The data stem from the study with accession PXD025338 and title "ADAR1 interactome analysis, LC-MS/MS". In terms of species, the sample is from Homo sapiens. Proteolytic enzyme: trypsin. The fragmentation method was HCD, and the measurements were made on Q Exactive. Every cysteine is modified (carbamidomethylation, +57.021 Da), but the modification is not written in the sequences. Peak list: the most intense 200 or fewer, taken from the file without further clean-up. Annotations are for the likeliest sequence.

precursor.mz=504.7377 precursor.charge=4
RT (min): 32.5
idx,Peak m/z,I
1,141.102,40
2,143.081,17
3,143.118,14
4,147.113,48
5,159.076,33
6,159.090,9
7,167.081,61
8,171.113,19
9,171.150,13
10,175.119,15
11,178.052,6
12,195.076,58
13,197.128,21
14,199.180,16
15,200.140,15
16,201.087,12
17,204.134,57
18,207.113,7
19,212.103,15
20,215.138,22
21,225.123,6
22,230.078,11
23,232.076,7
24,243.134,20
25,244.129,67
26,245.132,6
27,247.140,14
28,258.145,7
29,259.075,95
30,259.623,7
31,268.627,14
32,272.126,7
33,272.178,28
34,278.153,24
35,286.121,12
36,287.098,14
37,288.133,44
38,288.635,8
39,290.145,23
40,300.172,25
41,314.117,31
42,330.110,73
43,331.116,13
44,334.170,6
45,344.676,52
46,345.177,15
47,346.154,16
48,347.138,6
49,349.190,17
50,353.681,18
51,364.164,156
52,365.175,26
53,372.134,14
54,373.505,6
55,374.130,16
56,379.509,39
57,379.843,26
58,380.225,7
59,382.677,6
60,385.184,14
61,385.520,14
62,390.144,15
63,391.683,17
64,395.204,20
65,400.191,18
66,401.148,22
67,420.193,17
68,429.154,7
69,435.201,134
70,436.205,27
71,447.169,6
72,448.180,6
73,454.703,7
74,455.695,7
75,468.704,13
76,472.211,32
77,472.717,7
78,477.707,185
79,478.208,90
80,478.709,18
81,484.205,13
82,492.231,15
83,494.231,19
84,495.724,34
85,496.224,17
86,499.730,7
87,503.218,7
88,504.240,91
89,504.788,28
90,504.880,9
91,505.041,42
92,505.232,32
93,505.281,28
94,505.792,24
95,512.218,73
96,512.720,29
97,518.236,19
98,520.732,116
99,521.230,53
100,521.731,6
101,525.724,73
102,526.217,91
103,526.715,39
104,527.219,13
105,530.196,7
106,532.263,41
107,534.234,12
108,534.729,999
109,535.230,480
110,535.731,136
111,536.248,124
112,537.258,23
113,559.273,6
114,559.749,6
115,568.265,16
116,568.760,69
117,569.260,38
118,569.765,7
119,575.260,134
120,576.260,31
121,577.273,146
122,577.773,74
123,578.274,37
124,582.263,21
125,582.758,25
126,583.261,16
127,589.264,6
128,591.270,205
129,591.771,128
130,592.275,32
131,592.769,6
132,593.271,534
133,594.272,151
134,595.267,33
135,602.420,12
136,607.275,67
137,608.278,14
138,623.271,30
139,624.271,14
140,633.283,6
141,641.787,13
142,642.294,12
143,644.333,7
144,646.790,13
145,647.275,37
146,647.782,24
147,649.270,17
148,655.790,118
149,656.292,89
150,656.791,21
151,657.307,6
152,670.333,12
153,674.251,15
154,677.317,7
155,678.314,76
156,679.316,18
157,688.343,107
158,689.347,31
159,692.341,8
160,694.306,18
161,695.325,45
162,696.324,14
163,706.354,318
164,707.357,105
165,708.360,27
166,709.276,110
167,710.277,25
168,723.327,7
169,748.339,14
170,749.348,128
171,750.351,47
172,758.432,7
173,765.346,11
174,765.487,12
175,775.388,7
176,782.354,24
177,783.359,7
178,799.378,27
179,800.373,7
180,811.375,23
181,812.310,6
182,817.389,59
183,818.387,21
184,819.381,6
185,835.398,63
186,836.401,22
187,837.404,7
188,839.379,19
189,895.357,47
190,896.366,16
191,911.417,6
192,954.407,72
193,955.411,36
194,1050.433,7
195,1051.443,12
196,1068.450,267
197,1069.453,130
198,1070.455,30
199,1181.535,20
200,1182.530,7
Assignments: 147.113 = y1 +K, 204.134 = y2 +G, 364.164 = y3 +C, 435.201 = y4 +A, 536.248 = y5 +T, 268.627 = y5++, 593.271 = y6 +G, 706.354 = y7 +L, 353.681 = y7++, 835.398 = y8 +E, 811.375 = y15++, 159.076 = b2 +TG, 258.145 = b3 +V, 395.204 = b4 +H, 532.263 = b5 +H, 695.325 = b6 +Y, 782.354 = b7 +S, 391.683 = b7++, 839.379 = b8 +G, 420.193 = b8++, 954.407 = b9 +N(deam), 477.707 = b9++, 1068.450 = b10 +N, 534.729 = b10++, 1181.535 = b11 +I, 591.270 = b11++, 655.790 = b12++ +E, 494.231 = b14+++ +LG, 346.154 = y3-H2O, 347.138 = y3-NH3, 518.236 = y5-H2O, 259.623 = y5-H2O++, 575.260 = y6-H2O, 288.133 = y6-H2O++, 688.343 = y7-H2O, 344.676 = y7-H2O++, 817.389 = y8-H2O, 677.317 = b6-H2O, 382.677 = b7-H2O++, 468.704 = b9-H2O++, 1050.433 = b10-H2O, 525.724 = b10-H2O++, 526.217 = b10-NH3++, 582.263 = b11-H2O++, 582.758 = b11-NH3++, 646.790 = b12-H2O++, 647.275 = b12-NH3++, 143.118 = int LG-CO, 171.113 = int LG, 215.138 = int IE-CO, 225.123 = int IE-H2O, 230.078 = int N(deam)N, 232.076 = int AC, 243.134 = int IE, 287.098 = int GN(deam)N, 374.130 = int SGN(deam)N, 390.144 = int GTAC, 537.258 = int VHHY, 288.635 = y6-H2O++ 13C, 345.177 = y7-H2O++ 13C, 436.205 = y4 13C, 478.208 = b9++ 13C, 478.709 = b9++ 13C2, 526.715 = b10-NH3++ 13C, 527.219 = b10-NH3++ 13C2, 535.230 = b10++ 13C, 535.731 = b10++ 13C2, 576.260 = y6-H2O 13C, 583.261 = b11-NH3++ 13C, 591.771 = b11++ 13C, 592.275 = b11++ 13C2, 594.272 = y6 13C, 647.782 = b12-NH3++ 13C, 656.292 = b12++ 13C, 656.791 = b12++ 13C2, 689.347 = y7-H2O 13C, 696.324 = b6 13C, 707.357 = y7 13C, 708.360 = y7 13C2, 783.359 = b7 13C, 818.387 = y8-H2O 13C, 836.401 = y8 13C, 837.404 = y8 13C2, 955.411 = b9 13C, 1069.453 = b10 13C, 1070.455 = b10 13C2, 1182.530 = b11 13C
Possible identities:
  TGVHHYSGN(deam)NIELGTACGK	95%
Modified residues: deamidation on N9; Monoisotopic mass: 2014.9167 Da; Explained intensity: 68%; Cleavages seen: 17 of 18; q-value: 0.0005; Source protein: Large ribosomal subunit protein eL30 (RPL30, P62888); Neutral mass: 2014.922 Da; Order not shown by the fragments: T1-G2